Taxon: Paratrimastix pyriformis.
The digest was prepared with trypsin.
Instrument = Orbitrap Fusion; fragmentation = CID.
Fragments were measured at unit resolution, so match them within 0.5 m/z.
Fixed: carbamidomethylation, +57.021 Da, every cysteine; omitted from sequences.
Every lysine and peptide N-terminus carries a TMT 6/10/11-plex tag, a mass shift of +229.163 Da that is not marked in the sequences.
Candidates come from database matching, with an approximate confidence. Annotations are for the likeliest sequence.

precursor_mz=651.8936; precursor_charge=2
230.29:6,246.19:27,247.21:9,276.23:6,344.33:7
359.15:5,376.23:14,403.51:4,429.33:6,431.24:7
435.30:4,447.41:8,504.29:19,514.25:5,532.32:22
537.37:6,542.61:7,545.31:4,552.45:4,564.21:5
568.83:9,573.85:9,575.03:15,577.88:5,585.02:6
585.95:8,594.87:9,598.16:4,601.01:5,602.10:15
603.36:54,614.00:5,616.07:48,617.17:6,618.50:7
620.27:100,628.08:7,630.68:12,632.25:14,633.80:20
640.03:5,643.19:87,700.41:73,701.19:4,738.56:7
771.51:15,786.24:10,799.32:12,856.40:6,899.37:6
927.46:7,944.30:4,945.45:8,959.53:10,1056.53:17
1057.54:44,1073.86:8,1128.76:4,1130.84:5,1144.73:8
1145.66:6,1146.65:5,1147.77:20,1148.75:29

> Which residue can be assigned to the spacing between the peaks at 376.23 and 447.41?
A residue mass of 71.04, that of alanine (A), matches the observed gap of 71.18.

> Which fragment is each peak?
376.23 (y1), 447.41 (y2), 603.36 (y4), 700.41 (y5), 771.51 (y6), 959.53 (y8), 431.24 (b2), 532.32 (b3), 799.32 (b6), 856.40 (b7), 927.46 (b8), 359.15 (y1-NH3), 429.33 (y2-H2O), 514.25 (b3-H2O), 504.29 (y3 or a3), 643.19 (prec-H2O^2)

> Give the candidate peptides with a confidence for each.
{"NSTAPVGAK": "99%"}